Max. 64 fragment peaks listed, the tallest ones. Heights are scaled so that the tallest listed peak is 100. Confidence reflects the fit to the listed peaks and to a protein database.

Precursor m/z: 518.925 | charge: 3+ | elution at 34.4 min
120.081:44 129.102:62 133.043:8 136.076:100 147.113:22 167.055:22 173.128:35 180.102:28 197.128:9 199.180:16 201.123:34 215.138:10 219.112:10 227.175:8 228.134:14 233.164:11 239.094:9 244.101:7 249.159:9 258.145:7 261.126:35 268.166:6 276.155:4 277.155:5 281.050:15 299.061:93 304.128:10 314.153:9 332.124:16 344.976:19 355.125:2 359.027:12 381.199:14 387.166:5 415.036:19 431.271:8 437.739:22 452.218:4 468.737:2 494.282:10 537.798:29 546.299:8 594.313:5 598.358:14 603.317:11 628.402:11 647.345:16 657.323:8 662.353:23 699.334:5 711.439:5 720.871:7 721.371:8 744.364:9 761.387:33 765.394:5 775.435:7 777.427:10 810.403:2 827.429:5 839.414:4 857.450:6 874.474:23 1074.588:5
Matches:
- EGYMSLLNTDQKR	99%
Chemical formula: C65H107N19O23S
Intensity explained: 30%
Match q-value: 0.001
Observed mass: 1553.753 Da
Identified fragments: 136.076 Y immonium; 761.387 y6; 537.798 y9++; 874.474 y7; 437.739 y7++; 647.345 y5; 332.124 b3-H2O; 381.199 y6++; 603.317 y10++; 494.282 y8++; 744.364 y6-NH3; 546.299 y4; 431.271 y3; 857.450 y7-NH3; 1074.588 y9; 594.313 y10-H2O++

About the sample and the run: Digestion protease: trypsin. Data acquired on Q Exactive HF.